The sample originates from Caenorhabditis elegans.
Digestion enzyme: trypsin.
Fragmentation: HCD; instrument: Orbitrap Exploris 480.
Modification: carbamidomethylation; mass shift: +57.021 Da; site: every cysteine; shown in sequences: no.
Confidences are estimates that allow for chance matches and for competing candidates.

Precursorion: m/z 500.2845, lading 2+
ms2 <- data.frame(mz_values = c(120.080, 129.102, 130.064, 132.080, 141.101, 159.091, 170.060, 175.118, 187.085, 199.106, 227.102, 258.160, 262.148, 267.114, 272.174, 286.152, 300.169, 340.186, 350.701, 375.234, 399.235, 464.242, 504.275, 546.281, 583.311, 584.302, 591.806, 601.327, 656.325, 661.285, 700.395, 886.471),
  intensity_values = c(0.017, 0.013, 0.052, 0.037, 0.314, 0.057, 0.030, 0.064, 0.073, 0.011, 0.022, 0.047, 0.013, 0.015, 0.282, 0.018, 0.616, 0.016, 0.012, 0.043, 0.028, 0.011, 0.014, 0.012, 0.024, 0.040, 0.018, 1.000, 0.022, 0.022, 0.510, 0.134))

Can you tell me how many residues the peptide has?
Number of residues: 8.

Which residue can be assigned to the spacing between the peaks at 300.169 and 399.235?
The gap amounts to 99.066; the matching residue is valine (V) at residue mass 99.068.

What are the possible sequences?
IWVPEISR
Estimated probability: 99%
Other possibilities: nothing close

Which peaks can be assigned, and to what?
ion	m/z
immonium W	159.091
y1	175.118
PE-CO internal	199.106
PE internal	227.102
WV-CO internal	258.160
y2	262.148
a2	272.174
WV internal	286.152
b2	300.169
PEI internal	340.186
y6 2+	350.701
y3	375.234
b3	399.235
y4	504.275
y5-H2O	583.311
y5-NH3	584.302
y5	601.327
y6	700.395
y7	886.471

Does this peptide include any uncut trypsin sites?
None.

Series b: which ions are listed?
b2 and b3.